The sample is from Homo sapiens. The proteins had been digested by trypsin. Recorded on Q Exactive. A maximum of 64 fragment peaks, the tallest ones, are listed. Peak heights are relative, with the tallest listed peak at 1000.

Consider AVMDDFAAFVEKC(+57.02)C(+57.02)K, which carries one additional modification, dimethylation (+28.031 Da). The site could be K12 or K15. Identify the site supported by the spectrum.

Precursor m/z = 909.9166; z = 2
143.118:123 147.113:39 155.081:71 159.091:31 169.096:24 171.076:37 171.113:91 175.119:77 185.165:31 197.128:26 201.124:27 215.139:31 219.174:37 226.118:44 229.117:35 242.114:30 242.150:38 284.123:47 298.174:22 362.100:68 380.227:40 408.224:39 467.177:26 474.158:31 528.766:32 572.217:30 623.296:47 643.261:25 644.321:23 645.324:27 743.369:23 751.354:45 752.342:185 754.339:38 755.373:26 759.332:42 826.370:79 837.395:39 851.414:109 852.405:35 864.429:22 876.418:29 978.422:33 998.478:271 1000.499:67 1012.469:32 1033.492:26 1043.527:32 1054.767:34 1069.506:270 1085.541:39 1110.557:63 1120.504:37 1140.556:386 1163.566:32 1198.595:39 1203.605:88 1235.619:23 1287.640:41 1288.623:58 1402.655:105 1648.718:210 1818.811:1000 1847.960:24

With the modification on K12 there is a fit to y1 at 147.113 and y3 at 467.177; with it on K15 there is not. Position of the modification: K12. Written out: AVMDDFAAFVEK(+28.03)C(+57.02)C(+57.02)K.

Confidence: 0.90
Fragment assignments:
143.118 → a2
147.113 → y1
171.113 → b2
201.124 → internal VE-CO
229.117 → internal VE
362.100 → internal MDD
467.177 → y3
623.296 → y4
644.321 → y10^2+
752.342 → y5
759.332 → y12^2+
851.414 → y6
998.478 → y7
1069.506 → y8
1140.556 → y9
1287.640 → y10
1402.655 → y11
1648.718 → y13
1818.811 → prec